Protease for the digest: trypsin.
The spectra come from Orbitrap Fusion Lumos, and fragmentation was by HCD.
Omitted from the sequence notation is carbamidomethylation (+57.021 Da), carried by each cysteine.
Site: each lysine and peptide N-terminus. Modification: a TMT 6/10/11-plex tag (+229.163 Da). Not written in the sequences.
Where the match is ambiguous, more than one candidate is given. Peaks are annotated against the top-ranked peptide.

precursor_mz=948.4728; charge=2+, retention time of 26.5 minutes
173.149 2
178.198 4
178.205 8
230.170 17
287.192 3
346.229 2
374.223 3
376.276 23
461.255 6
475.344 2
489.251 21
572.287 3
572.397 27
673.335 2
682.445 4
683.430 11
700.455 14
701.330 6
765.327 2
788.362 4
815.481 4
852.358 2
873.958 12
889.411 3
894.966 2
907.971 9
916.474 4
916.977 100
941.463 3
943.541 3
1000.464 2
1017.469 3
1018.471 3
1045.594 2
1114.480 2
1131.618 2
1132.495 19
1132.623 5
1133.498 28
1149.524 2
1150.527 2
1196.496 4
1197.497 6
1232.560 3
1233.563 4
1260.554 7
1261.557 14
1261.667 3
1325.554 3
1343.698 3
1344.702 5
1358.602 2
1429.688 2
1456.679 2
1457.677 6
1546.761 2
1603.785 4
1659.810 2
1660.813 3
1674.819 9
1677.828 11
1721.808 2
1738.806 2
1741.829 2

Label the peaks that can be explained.
572.397 → y3
376.276 → y1
489.251 → b3
1132.495 → b9-CH4SO
230.170 → intact tag
700.455 → y4
683.430 → y4-NH3
1260.554 → b10-CH4SO
701.330 → b5-CH4SO
461.255 → a3
682.445 → y4-H2O
788.362 → b6-CH4SO
815.481 → y5
916.474 → prec-CH4SO++
1196.496 → b9
943.541 → y6
287.192 → b1
1018.471 → b8-CH4SO isotope
572.287 → b4-CH4SO
1017.469 → b8-CH4SO
1343.698 → y10-CH4SO
889.411 → b7-CH4SO
374.223 → b2
1131.618 → y8
1456.679 → b12-CH4SO
346.229 → a2
765.327 → b5
852.358 → b6
475.344 → y2

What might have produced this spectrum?
GSDM(ox)ESTQDQPVK
How sure: 99%
Could also be: -

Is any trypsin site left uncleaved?
No missed cleavages.

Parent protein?
Glycylpeptide N-tetradecanoyltransferase 1 (Nmt1, O70310), residues 68 to 80.

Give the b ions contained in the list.
b1, b2, b3, b5, b6 and b9.